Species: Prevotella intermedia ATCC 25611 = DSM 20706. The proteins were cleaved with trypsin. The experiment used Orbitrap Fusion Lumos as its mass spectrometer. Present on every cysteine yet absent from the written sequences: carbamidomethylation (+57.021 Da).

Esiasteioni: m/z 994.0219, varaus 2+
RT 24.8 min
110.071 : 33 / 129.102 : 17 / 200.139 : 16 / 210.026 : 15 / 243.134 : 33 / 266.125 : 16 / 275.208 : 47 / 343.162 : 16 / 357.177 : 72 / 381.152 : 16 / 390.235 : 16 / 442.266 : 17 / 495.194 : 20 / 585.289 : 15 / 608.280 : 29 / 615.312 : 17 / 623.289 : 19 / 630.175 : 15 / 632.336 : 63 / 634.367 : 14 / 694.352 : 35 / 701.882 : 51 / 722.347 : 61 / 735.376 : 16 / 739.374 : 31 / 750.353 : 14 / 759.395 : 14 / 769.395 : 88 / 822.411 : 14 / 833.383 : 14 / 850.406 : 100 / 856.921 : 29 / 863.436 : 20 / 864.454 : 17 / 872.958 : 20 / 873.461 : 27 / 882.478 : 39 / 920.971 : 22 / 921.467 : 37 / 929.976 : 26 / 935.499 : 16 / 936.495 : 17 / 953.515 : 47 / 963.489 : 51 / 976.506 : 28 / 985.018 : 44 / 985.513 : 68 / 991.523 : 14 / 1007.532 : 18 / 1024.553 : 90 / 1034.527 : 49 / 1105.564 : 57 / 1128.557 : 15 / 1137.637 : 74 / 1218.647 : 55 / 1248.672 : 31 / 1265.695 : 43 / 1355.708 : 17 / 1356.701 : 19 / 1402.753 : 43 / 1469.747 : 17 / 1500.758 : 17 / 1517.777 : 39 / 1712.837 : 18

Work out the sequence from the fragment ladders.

The neutral mass calculated from the precursor m/z 994.0219 and charge 2+ is 1986.029 Da.

From a start of water plus a proton (19.018), the y ions read from the C-terminal end:
y2 275.208: +256.190 = possibly K + K
y3 390.235: +115.027 = D
y5 632.336: +242.101 = a gap consistent with N + Q
y6 769.395: +137.059 = H
y7 882.478: +113.083 = L/I
y8 953.515: +71.037 = A
y9 1024.553: +71.038 = A
y10 1137.637: +113.084 = L/I
y11 1265.695: +128.058 = Q
y12 1402.753: +137.058 = H
y13 1517.777: +115.024 = D
MH+ exceeds the last y ion by 469.26, corresponding to a gap (residues unknown)

Reading from the N-terminal end, the b series starts at a proton (1.007):
b2 243.134: +242.127 = a gap consistent with E + L/I, or K + N
b3 357.177: +114.043 = N
b5 585.289: +228.112 = a gap consistent with D + L/I, or E + V, or M + P
b6 722.347: +137.058 = H
b7 850.406: +128.059 = Q
b8 963.489: +113.083 = L/I
b9 1034.527: +71.038 = A
b10 1105.564: +71.037 = A
b11 1218.647: +113.083 = L/I
b12 1355.708: +137.061 = H
b13 1469.747: +114.039 = N
b15 1712.837: +243.090 = a gap consistent with D + Q, or E + N, or G + W
Spacing between the final b ion and MH+ minus water: 256.19 = possibly K + K

Across the two ladders, b 357.177 to the complement of y 1517.777: 113.09 = L/I
Across the two ladders, b 1469.747 to the complement of y 390.235: 128.06 = Q

Putting the steps together: [242.127]NLDHQLAALHNQD[256.190]. This is not a full sequence. L is written for L/I.

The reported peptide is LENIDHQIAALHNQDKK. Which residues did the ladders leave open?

- LE: calculated 242.127, observed 242.127
- KK: calculated 256.190, observed 256.190
Total: 1986.028 Da calculated, 1986.029 Da from the precursor.

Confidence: 99%
Annotation:
275.208  y(2)
390.235  y(3)
632.336  y(5)
769.395  y(6)
882.478  y(7)
953.515  y(8)
1024.553  y(9)
1137.637  y(10)
1265.695  y(11)
1402.753  y(12)
701.882  y(12)++
1517.777  y(13)
759.395  y(13)++
872.958  y(15)++
243.134  b(2)
357.177  b(3)
585.289  b(5)
722.347  b(6)
850.406  b(7)
963.489  b(8)
1034.527  b(9)
1105.564  b(10)
1218.647  b(11)
1355.708  b(12)
1469.747  b(13)
735.376  b(13)++
1712.837  b(15)
856.921  b(15)++
920.971  b(16)++
129.102  y(1)-H2O
615.312  y(5)-NH3
935.499  y(8)-H2O
936.495  y(8)-NH3
1007.532  y(9)-NH3
1248.672  y(11)-NH3
1500.758  y(13)-NH3
833.383  b(7)-NH3
694.352  a(6)
822.411  a(7)
985.018  parent-H2O++
985.513  parent-NH3++
266.125  HQ internal
343.162  NID internal
381.152  DHQ internal
495.194  HNQD internal
110.071  Imm-H
873.461  y(15)++ iso1
921.467  b(16)++ iso1
1356.701  b(12) iso1